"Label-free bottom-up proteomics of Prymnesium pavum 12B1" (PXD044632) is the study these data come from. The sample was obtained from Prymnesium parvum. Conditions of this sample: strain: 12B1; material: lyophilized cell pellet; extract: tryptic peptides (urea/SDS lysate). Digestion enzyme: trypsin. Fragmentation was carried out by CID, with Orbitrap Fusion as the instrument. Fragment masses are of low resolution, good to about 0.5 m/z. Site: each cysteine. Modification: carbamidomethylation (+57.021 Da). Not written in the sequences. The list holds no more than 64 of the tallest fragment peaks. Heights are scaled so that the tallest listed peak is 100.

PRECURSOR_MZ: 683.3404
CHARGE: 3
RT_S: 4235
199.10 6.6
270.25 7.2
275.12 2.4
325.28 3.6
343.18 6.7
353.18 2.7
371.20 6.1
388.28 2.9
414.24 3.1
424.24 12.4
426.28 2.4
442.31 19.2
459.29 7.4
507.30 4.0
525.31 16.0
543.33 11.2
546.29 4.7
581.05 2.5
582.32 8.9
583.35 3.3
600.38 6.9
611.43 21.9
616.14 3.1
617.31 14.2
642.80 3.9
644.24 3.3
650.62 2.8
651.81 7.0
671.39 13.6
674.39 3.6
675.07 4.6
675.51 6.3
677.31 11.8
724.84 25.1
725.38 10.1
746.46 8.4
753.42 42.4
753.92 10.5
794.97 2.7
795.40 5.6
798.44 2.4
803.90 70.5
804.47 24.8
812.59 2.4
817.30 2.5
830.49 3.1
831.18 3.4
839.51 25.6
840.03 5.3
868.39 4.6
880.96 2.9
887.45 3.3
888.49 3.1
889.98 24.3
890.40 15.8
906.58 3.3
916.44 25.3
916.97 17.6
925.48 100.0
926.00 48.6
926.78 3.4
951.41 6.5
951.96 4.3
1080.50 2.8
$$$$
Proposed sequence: VVATATGPDRPDALTCFTR (confidence 0.99)
PTMs: only the fixed ones; Mass error: -8.0 ppm; Explained intensity: 54%; Bond coverage: 9 of 18; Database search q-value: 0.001; From protein: ACT domain-containing protein (AB1Y20_002612, A0AB34J9J7); Position in protein: 5-23; Species: Prymnesium parvum
Assigned peaks: 199.10 b2+ | 270.25 b3+ | 353.18 b4-H2O+ | 371.20 b4+ | 424.24 b5-H2O+ | 442.31 b5+ | 525.31 b6-H2O+ | 543.33 b6+ | 600.38 b7+ | 617.31 b13-H2O++ or y17+++ | 753.42 y13++ | 803.90 y14++ | 812.59 b9+ | 839.51 y15++ | 868.39 y7+ | 889.98 y16++ | 916.44 y17-H2O++ | 925.48 y17++ | 1080.50 y9+